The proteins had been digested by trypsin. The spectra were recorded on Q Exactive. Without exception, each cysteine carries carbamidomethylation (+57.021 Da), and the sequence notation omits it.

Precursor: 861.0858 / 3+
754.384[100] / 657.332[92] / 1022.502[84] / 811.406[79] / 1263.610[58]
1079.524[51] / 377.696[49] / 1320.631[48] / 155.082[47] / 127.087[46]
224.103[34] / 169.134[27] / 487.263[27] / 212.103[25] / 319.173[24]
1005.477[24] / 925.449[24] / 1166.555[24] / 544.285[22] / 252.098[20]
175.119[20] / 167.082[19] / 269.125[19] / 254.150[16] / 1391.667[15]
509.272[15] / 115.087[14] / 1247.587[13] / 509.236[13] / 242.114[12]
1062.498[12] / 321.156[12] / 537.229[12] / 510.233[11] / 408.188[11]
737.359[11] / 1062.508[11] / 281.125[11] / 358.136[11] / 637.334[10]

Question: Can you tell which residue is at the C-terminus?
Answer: R, arginine.

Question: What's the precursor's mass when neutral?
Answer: 2580.236 Da, calculated as (m/z − 1.00728) × 3.

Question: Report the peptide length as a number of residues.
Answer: It has 30 residues.

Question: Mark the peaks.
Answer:
  175.119 y1
  319.173 y3
  487.263 y5
  544.285 y6
  657.332 y7
  754.384 y8
  377.696 y8²⁺
  811.406 y9
  925.449 y10
  1022.502 y11
  1079.524 y12
  1166.555 y13
  1263.610 y14
  1320.631 y15
  1391.667 y16
  358.136 b4
  737.359 y8-NH3
  1005.477 y11-NH3
  1062.498 y12-NH3
  537.229 b6-NH3
  127.087 int. GP-CO
  155.082 int. GP
  212.103 int. PN
  224.103 int. GPS-H2O
  242.114 int. GPS
  254.150 int. GPV
  269.125 int. NGP
  509.272 int. PVGPTG
  510.233 int. PSGPNG

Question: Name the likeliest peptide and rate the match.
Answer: GENGPVGPTGPVGAAGPSGPNGPP(ox)GPAGSR
Estimated probability: 90%
Other possibilities: none found

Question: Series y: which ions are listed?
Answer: y1, y3, y5, y6, y7, y8, y9, y10, y11, y12, y13, y14, y15 and y16.